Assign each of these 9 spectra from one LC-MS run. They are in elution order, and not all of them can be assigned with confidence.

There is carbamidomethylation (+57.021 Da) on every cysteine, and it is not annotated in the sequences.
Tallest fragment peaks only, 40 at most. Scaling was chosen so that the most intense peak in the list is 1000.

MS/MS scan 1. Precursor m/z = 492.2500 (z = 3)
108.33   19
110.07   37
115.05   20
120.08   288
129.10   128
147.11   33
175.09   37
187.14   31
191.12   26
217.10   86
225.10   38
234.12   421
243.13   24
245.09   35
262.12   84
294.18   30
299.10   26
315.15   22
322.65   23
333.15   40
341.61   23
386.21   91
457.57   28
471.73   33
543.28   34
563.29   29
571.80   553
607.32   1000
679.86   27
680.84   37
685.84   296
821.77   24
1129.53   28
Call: NFAGGQQMVRPGGR
Reliability: highly likely
Modifications: none; Molecular formula: C61H99N23O18S; Error: +1.5 ppm; Backbone bonds with an ion: 5 of 13; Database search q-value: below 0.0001
Assigned peaks:
- int GG, 115.05
- immonium F, 120.08
- a2, 234.12
- b2-NH3, 245.09
- b2, 262.12
- b3-H2O, 315.15
- b3, 333.15
- y4, 386.21
- y10^2+, 543.28
- y11-NH3^2+, 563.29
- y11^2+, 571.80
- y12^2+, 607.32
- y13^2+, 680.84

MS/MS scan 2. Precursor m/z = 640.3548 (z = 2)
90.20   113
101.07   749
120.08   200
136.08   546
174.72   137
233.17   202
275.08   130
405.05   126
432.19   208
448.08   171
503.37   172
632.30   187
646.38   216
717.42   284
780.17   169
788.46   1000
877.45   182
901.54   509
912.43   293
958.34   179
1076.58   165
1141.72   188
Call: YSQIAAEITRK
Reliability: highly likely
Modifications: none; Molecular formula: C56H94N16O18; Error: +1.4 ppm; Backbone bonds with an ion: 4 of 10; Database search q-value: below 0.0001; Protein match: ATP synthase subunit epsilon, mitochondrial (hpo-18, O16298)
Assigned peaks:
- immonium Q, 101.07
- immonium Y, 136.08
- y5, 646.38
- y6, 717.42
- y7, 788.46
- y8, 901.54

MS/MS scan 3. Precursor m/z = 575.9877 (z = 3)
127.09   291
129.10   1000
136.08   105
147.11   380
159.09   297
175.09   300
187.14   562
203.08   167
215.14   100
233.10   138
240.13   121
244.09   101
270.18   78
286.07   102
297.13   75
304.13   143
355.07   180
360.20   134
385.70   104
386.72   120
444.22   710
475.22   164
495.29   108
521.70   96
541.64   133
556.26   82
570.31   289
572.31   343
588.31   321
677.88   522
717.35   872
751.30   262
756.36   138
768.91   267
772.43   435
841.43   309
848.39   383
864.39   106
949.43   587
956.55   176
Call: NEKGELVALTVKPGDR
Reliability: highly likely
Modifications: none; Molecular formula: C74H128N22O25; Error: -0.5 ppm; Backbone bonds with an ion: 7 of 15; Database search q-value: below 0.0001; Protein match: 10 kDa heat shock protein, mitochondrial (CELE_Y22D7AL.10, Q965Q1)
Assigned peaks:
- b2, 244.09
- b7^2+, 385.70
- y7^2+, 386.72
- y4, 444.22
- precursor-NH3^3+, 570.31
- y5, 572.31
- y13^2+, 677.88
- y7, 772.43
- b8, 841.43
- y9, 956.55

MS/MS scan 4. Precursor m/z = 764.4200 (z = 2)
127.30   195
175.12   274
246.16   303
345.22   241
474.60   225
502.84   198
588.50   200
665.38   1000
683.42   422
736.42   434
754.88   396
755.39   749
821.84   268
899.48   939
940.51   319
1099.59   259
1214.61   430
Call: VTLDSLYAPHAGKR
Reliability: highly likely
Modifications: none; Molecular formula: C68H110N20O20; Error: +3.2 ppm; Backbone bonds with an ion: 6 of 13; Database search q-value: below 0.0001; Protein match: Probable voltage-dependent anion-selective channel (vdac-1, Q21752)
Assigned peaks:
- y1, 175.12
- y6, 665.38
- y7, 736.42
- y8, 899.48
- y10, 1099.59
- y11, 1214.61

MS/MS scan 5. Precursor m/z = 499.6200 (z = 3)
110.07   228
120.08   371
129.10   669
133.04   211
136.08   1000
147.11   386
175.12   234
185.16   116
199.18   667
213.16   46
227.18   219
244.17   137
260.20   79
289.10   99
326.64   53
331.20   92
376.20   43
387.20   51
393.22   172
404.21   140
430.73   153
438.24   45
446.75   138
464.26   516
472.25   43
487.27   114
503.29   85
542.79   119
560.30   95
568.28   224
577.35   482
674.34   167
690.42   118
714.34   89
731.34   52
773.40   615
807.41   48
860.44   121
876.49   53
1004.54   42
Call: LNKHQDAILAAFR
Reliability: highly likely
Modifications: none; Molecular formula: C67H109N21O18; Error: +8.2 ppm; Backbone bonds with an ion: 7 of 12; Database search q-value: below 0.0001; Protein match: Polysaccharide biosynthesis domain-containing protein (CELE_Y54E5A.5, Q9XWK2)
Assigned peaks:
- immonium H, 110.07
- immonium F, 120.08
- y1, 175.12
- y3-NH3, 376.20
- y3, 393.22
- b7^2+, 404.21
- y4, 464.26
- y5, 577.35
- y6, 690.42
- b7, 807.41
- y8, 876.49
- y9, 1004.54

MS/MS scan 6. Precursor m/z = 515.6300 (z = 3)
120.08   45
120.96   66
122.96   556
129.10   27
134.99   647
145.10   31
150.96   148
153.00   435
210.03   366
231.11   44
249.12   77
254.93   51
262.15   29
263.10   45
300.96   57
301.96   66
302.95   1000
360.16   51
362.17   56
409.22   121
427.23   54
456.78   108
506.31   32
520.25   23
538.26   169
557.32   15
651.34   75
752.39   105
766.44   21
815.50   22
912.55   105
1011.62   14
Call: ATDFVVPGAGKLEIK
Reliability: about even
Assigned peaks:
- immonium F, 120.08
- y1-H2O, 129.10
- a2, 145.10
- y9^2+, 456.78
- y10^2+, 506.31
- y8, 815.50
- y9, 912.55
- y10, 1011.62

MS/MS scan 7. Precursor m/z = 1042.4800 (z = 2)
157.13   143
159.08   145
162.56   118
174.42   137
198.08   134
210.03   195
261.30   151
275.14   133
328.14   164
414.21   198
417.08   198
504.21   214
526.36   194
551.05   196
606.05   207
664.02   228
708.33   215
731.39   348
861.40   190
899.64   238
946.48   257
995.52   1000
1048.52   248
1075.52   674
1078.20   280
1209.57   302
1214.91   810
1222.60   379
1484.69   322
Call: ALDNGEDFFETNPDSTLAK
Reliability: highly likely
Modifications: none; Molecular formula: C90H134N22O35; Error: +3.5 ppm; Backbone bonds with an ion: 5 of 18; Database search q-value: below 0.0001; Protein match: Cytosolic Fe-S cluster assembly factor NUBP1 homolog (nubp-1, Q93459)
Assigned peaks:
- a2, 157.13
- y7, 731.39
- y9, 946.48
- y10, 1075.52
- y11, 1222.60
- y13, 1484.69

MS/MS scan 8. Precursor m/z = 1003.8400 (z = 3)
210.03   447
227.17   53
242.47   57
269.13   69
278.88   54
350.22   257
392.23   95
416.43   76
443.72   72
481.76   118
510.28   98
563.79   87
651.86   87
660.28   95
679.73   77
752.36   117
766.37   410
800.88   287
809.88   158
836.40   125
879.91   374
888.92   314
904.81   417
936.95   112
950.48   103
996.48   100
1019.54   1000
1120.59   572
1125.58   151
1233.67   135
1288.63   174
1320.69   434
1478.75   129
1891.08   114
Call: VLHIDRNNYYGGESASLTPLEQLYEK
Reliability: highly likely
Modifications: none; Molecular formula: C134H205N35O44; Error: +3.4 ppm; Backbone bonds with an ion: 10 of 25; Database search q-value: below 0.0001; Protein match: Rab GDP dissociation inhibitor (gdi-1, Q2V4S2)
Assigned peaks:
- b3, 350.22
- b8^2+, 481.76
- y8^2+, 510.28
- y11-H2O^2+, 651.86
- b13^2+, 766.37
- b14-H2O^2+, 800.88
- b14^2+, 809.88
- b15-H2O^2+, 836.40
- b16-H2O^2+, 879.91
- b16^2+, 888.92
- b17-NH3^2+, 936.95
- y8, 1019.54
- y9, 1120.59
- b9, 1125.58
- y10, 1233.67
- b10, 1288.63
- y11, 1320.69
- y13, 1478.75

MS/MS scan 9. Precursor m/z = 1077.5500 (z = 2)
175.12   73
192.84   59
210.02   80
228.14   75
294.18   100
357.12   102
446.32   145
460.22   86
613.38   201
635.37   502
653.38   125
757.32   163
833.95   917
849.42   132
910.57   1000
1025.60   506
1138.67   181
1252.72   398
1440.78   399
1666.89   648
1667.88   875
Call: EMGGLPEGMNLDPELLAVLR
Reliability: highly likely
Modifications: none; Molecular formula: C93H156N24O30S2; Error: -0.3 ppm; Backbone bonds with an ion: 7 of 19; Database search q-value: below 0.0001; Protein match: Cold-shock protein (C50F4.6, Q18742)
Assigned peaks:
- y1, 175.12
- int NL, 228.14
- b4-H2O, 357.12
- y15^2+, 833.95
- y8, 910.57
- y9, 1025.60
- y10, 1138.67
- y11, 1252.72
- y13, 1440.78
- y15, 1666.89
- y15 isotope, 1667.88

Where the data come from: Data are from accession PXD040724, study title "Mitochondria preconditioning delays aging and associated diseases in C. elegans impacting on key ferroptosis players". Species: Caenorhabditis elegans. About 4000 worms per sample lysed with a TissueLyser II, in-solution tryptic digestion, micro-SPE clean-up, LC-MS/MS on a Q Exactive. Experimental condition: material: whole worms; extract: tryptic digest of worm lysate. Protease for the digest: trypsin. Spectrometer: Q Exactive.